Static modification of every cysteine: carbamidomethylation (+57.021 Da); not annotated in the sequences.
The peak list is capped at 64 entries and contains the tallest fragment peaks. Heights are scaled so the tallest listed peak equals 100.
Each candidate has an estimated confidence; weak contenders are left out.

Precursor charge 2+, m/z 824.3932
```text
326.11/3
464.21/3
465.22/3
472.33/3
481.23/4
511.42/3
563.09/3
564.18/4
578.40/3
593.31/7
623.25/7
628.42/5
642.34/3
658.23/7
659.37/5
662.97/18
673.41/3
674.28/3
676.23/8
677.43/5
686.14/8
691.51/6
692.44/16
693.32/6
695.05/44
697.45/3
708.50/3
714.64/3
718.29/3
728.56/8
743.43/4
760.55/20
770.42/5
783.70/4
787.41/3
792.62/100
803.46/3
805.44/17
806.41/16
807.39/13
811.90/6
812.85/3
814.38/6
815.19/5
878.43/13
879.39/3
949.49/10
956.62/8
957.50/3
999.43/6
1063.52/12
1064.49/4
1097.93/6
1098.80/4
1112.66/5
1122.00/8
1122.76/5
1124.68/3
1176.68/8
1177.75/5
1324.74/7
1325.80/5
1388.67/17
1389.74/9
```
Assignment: KMPDLNAADVEAAM(ox)R 0.99
Formula: C67H114N20O24S2
Precursor error: -2.3 ppm
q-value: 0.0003
Protein: Large ribosomal subunit protein uL11 (rplK, Q06796)
Protein positions: 112-126
Organism: Bacillus subtilis
Neutral mass: 1646.772 Da
Specificity: one end was not made by the enzyme
Annotation:
- y(4), 464.21
- y(5), 593.31
- y(6), 692.44
- y(7), 807.39
- y(8), 878.43
- y(9), 949.49
- y(10), 1063.52
- y(11), 1176.68
- y(13), 1388.67
- y(13)^2, 695.05
- y(14)^2, 760.55
- b(4), 472.33
- b(7), 770.42
- b(9), 956.62
- y(6) iso1, 693.32
- y(8) iso1, 879.39
- b(9) iso1, 957.50
- y(10) iso1, 1064.49
- y(11) iso1, 1177.75
- y(13) iso1, 1389.74

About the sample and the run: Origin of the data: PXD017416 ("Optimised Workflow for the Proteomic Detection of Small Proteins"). The sample comes from Bacillus subtilis subsp. subtilis str. 168. The protease here was trypsin. Fragmentation method: CID. Fragments were measured at unit resolution, so match them within 0.5 m/z.